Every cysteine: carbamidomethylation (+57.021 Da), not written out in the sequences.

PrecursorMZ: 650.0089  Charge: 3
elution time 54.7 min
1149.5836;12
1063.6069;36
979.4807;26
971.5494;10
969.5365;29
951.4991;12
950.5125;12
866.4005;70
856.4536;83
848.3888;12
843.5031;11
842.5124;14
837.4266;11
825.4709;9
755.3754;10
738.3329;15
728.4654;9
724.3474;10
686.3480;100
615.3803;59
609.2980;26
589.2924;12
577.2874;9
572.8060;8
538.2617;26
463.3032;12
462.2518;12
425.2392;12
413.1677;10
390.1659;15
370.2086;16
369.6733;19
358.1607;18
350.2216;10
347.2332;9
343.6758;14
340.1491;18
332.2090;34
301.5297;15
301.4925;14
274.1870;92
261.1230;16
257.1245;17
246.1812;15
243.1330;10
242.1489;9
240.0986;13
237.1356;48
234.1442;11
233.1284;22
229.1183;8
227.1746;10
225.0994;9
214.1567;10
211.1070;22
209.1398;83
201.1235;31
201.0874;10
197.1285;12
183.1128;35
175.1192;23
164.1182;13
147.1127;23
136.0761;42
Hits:
#1 HSLAEAEQLLGIPAEDVR (50%)
#2 HSLAEAEQLLGLPAEDVR (50%)
The I/L forms fit the peaks equally well.
Matched peaks (best match):
175.1192: y1
274.1870: y2
589.2924: y5
686.3480: y6
343.6758: y6²⁺
856.4536: y8
969.5365: y9
225.0994: b2
538.2617: b5
609.2980: b6
738.3329: b7
369.6733: b7²⁺
866.4005: b8
979.4807: b9
1149.5836: b11
848.3888: b8-H2O
413.1677: internal PAED

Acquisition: The biological source of the sample is Streptomyces peucetius subsp. caesius. Enzyme used for proteolysis: trypsin. MS instrument: Q Exactive HF | fragmentation: HCD.